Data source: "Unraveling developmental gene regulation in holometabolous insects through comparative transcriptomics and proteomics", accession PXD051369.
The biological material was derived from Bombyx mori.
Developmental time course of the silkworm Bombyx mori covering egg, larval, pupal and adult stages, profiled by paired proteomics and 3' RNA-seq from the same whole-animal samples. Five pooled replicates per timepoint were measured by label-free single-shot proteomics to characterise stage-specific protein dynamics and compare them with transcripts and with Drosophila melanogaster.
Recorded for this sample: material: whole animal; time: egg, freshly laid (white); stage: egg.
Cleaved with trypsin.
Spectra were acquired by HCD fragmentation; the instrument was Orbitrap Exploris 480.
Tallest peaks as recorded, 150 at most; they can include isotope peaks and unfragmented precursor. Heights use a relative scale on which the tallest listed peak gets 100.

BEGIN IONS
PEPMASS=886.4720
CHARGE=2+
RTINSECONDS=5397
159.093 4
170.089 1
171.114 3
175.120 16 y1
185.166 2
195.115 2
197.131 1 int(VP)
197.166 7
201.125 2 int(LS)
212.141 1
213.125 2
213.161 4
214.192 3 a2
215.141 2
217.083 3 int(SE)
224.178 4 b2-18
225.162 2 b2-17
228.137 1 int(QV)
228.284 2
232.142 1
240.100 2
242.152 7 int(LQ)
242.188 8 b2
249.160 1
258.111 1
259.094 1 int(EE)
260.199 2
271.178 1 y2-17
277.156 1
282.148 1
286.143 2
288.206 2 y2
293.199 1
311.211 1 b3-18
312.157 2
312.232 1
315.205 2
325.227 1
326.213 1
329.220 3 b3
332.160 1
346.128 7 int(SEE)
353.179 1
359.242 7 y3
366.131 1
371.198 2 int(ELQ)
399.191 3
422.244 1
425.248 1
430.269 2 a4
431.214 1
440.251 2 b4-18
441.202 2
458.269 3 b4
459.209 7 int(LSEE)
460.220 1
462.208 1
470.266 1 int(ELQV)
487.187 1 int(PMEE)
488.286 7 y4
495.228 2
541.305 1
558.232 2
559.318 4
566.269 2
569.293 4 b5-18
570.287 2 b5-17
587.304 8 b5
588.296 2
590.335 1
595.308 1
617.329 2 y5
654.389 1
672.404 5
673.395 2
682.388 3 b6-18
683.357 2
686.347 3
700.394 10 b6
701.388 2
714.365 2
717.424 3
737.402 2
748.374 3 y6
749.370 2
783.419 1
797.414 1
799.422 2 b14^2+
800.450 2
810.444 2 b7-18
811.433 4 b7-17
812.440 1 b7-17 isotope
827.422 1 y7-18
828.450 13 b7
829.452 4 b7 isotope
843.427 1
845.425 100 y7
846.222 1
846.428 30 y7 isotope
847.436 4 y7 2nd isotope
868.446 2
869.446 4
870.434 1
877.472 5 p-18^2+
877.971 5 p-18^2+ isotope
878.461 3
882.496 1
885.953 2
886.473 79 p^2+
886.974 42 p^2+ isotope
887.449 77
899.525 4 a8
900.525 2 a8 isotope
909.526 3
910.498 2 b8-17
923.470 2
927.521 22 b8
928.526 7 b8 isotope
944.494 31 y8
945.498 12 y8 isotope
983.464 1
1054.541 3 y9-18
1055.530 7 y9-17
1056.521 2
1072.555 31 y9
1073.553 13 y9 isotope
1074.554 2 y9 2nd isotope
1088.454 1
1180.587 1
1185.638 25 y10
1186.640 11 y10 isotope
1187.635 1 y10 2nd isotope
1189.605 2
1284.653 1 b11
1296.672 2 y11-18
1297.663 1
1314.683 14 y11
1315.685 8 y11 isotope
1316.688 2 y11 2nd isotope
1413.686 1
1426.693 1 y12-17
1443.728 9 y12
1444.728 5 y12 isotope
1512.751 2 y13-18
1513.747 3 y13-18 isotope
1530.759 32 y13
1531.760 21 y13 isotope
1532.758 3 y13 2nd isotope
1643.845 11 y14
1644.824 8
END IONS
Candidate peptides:
* KLSEELQVPMEEALR (confidence 99%)
Modifications: none
Calculated mass: 1770.9186 Da
Mass error: +6.1 ppm
Protein: Hemolymph juvenile hormone binding protein (A0A8R1WFH9)
Location: 622-636
Stretches of unproven order: none